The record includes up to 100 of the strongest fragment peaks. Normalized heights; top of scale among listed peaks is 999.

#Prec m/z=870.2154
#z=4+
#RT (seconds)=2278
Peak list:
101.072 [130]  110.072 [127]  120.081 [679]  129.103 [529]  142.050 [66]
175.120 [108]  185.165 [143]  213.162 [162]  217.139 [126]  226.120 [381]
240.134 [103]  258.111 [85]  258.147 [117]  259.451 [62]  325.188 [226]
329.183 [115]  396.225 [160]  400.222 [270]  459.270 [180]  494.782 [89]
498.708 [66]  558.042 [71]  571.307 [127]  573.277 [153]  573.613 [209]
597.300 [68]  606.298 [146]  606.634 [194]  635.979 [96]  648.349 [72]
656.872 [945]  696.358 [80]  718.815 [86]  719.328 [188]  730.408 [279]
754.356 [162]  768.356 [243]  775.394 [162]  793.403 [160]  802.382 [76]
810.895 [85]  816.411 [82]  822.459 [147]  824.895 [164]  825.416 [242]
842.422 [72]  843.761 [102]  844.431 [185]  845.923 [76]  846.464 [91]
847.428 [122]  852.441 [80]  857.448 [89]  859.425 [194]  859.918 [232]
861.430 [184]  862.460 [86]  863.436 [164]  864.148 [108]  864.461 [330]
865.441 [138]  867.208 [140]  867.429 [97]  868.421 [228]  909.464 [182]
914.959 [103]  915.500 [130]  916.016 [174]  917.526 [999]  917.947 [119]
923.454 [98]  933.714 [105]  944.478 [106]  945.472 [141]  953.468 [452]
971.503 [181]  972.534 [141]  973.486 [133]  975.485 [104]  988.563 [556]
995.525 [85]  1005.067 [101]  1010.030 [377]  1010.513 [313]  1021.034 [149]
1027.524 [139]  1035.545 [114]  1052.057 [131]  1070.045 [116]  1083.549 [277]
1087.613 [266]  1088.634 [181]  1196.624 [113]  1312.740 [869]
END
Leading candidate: KEAAPYM[+15.9949]QKEEDVISVALFPQVAPQFLKER (low) / KEAAPYM[+15.9949]QKEEDVLSVALFPQVAPQFLKER (low)
Observed mass: 3476.832 Da
Marked peaks (first sequence):
y1+: 175.120
y7+: 917.526
y7++: 459.270
y8+: 988.563
y8++: 494.782
y9+: 1087.613
y11+: 1312.740
y11++: 656.872
y12++: 730.408
y14++: 822.459
y16++: 915.500
b2+: 258.147
b3+: 329.183
b4+: 400.222
b12++: 718.815
b13++: 768.356
b14++: 824.895
b15++: 868.421
b16++: 917.947
b17++: 953.468
b17+++: 635.979
b19++: 1083.549
y11-NH3++: 648.349
b2-H2O+: 240.134
b15-H2O++: 859.425
b15-NH3++: 859.918
b17-H2O++: 944.478
VI-CO internal: 185.165
VI internal: 213.162
PQ internal: 226.120
PQV internal: 325.188
PQVA internal: 396.225
imm. Q: 101.072
imm. F: 120.081

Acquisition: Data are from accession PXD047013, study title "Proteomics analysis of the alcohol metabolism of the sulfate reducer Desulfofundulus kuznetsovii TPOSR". The sample derives from Desulfofundulus sp. TPOSR. The peptides result from digestion with trypsin. Instrument: Orbitrap Exploris 480, HCD.